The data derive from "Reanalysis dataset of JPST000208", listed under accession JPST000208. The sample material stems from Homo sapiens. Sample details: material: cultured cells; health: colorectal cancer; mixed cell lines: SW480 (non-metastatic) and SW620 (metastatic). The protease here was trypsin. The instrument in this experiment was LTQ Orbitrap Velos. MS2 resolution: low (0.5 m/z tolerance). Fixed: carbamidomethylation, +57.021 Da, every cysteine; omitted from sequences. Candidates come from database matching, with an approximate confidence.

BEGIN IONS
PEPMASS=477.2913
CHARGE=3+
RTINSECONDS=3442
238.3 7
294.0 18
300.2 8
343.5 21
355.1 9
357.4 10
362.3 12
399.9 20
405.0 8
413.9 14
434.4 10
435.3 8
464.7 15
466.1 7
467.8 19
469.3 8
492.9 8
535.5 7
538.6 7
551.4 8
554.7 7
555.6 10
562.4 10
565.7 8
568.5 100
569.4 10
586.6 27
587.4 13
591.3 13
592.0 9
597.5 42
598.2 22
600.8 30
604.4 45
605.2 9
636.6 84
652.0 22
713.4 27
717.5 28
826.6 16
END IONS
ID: SAVRWLLELSKK
Est. probability: 99%
PTMs: none; Molecular formula: C66H112N18O17; Share of listed intensity explained: 35%; Bonds covered: 5 of 11; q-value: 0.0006; Organism: Homo sapiens
Assignments:
238.3: y4²⁺
357.4: b6²⁺
362.3: y3
405.0: b7-H2O²⁺
413.9: b7²⁺
469.3: b8-H2O²⁺
604.4: y5
605.2: y5 M+1
636.6: y10²⁺
713.4: b6
717.5: y6
826.6: b7